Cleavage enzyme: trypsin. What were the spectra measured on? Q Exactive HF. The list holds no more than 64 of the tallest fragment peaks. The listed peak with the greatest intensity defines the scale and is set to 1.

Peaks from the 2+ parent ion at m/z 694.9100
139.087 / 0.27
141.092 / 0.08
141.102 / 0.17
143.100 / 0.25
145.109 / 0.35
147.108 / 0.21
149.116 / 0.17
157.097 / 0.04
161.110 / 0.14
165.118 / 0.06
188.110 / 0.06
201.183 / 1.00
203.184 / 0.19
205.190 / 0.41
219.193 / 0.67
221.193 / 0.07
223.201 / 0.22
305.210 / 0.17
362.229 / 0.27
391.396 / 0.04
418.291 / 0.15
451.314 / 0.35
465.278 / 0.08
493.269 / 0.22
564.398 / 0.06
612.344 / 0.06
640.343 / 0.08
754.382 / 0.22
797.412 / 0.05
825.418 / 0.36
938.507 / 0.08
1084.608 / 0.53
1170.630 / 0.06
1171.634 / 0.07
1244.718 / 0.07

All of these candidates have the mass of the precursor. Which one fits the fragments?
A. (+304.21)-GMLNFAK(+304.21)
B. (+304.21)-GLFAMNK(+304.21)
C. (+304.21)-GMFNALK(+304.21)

The answer is (+304.21)-GMFNALK(+304.21), option C.

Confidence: 99%
Peak labels: 305.210 is intact tag, 362.229 is b1, 451.314 is y1, 465.278 is a2, 493.269 is b2, 564.398 is y2, 612.344 is a3, 640.343 is b3, 754.382 is b4, 825.418 is b5, 938.507 is b6